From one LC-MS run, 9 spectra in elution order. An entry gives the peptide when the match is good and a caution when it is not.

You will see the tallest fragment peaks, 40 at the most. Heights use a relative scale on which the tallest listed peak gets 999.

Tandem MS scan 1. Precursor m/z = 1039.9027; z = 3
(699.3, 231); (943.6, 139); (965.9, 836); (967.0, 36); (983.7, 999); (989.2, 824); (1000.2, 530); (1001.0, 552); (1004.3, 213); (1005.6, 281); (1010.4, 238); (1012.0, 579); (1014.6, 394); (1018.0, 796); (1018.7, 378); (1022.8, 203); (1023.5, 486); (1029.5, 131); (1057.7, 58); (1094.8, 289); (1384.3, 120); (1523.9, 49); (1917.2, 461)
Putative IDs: no reliable match

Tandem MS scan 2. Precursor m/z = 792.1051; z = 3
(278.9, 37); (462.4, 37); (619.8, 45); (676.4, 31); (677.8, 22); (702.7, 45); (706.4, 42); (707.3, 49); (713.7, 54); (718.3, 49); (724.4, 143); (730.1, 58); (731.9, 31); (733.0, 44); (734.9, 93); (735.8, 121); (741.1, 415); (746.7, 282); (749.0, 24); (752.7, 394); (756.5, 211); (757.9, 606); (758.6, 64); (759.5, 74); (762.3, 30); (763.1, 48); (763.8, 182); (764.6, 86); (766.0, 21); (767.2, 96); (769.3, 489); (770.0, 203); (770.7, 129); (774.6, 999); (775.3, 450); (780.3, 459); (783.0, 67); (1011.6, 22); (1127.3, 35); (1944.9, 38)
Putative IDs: not identified

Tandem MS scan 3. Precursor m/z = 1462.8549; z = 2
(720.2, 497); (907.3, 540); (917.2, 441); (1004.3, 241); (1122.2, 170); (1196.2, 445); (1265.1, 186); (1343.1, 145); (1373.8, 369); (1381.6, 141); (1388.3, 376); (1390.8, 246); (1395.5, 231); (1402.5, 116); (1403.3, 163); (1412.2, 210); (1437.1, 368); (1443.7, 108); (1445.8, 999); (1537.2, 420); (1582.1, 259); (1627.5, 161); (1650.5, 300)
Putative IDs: no peptide assigned

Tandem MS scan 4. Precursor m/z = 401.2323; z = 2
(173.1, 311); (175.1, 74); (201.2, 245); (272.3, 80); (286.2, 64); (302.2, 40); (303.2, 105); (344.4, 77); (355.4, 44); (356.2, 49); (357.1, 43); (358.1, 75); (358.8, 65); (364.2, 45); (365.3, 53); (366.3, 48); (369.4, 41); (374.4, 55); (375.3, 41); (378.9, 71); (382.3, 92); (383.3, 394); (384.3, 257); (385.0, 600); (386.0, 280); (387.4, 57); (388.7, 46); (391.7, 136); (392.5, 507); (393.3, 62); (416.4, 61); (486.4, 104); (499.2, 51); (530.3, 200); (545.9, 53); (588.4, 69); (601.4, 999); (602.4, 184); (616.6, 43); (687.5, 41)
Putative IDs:
  SLANIQR	90%
Modified residues: none
Theoretical neutral mass: 800.4505 Da
Matched intensity: 48%
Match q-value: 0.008
Annotated peaks: 173.1 -> a2 | 175.1 -> y1 | 201.2 -> b2 | 272.3 -> b3 | 286.2 -> y2-NH3 | 303.2 -> y2 | 392.5 -> precursor-H2O^2 | 416.4 -> y3 | 530.3 -> y4 | 601.4 -> y5 | 602.4 -> y5 13C

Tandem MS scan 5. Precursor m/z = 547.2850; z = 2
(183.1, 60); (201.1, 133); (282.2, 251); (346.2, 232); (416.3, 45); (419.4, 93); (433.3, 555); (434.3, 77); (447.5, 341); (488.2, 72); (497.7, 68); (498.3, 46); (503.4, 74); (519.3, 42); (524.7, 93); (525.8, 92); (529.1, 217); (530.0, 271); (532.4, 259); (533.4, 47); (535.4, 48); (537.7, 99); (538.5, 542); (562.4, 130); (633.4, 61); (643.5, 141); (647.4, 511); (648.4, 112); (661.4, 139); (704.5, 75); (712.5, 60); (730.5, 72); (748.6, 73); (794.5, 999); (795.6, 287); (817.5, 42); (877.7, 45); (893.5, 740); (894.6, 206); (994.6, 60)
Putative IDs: no peptide assigned

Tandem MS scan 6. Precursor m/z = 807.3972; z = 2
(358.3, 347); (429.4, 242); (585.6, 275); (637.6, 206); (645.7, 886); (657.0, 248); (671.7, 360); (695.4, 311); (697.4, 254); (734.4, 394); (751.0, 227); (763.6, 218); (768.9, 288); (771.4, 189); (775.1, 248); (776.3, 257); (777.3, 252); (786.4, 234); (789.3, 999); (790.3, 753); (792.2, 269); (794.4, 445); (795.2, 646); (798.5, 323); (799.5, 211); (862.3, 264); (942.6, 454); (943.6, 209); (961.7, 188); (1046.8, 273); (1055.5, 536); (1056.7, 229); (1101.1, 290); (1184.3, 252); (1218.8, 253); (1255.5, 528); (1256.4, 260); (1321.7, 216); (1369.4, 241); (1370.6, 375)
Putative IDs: unknown

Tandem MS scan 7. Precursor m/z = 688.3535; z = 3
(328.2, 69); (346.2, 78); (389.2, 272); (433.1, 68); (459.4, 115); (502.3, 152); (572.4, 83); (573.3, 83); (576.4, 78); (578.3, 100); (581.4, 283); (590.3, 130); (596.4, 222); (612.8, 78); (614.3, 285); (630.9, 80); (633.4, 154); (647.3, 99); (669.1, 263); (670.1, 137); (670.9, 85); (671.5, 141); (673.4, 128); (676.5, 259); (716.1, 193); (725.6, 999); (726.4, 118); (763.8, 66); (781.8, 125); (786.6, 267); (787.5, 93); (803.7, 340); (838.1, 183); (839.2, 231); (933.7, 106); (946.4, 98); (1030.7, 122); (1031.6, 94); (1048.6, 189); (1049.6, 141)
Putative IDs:
  ATTIAGVIADEM[+15.9949]AIGMINQK	90%
Modified residues: oxidation on M12
Theoretical neutral mass: 2062.0439 Da
Matched intensity: 55%
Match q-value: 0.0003
Annotated peaks: 389.2 -> y3 | 502.3 -> y4 | 596.4 -> b7-H2O | 614.3 -> b7 | 630.9 -> b13^2 | 633.4 -> y5 or y11^2 | 669.1 -> y12^2 | 673.4 -> y6-NH3 | 716.1 -> b15^2 | 725.6 -> y13^2 | 781.8 -> b16^2 | 803.7 -> y15^2 or y7 | 838.1 -> b17^2 | 839.2 -> y16^2 | 946.4 -> y18^2

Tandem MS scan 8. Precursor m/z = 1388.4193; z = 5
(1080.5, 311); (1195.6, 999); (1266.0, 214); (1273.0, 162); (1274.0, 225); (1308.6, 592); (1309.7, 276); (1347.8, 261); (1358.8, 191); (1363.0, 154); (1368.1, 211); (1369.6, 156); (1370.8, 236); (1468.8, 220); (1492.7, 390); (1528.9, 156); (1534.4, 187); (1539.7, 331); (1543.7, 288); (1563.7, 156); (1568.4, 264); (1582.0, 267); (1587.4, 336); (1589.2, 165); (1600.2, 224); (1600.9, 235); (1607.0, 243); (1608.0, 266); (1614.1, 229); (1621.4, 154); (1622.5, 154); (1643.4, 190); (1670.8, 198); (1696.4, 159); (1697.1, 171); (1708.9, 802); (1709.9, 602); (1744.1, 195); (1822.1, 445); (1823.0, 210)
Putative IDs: no reliable match

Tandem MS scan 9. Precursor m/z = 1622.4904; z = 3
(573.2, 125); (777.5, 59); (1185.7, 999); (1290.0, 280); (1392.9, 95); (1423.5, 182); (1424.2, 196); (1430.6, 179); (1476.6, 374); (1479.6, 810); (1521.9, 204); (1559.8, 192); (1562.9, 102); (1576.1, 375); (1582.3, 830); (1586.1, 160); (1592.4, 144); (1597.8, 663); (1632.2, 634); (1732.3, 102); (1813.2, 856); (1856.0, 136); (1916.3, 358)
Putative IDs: unknown

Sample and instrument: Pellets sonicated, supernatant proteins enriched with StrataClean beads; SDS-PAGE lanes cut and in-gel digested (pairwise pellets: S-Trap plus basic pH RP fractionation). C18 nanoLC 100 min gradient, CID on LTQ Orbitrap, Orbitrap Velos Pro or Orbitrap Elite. Protease: trypsin. How were the ions fragmented? By CID. MS2 resolution: low (0.5 m/z tolerance).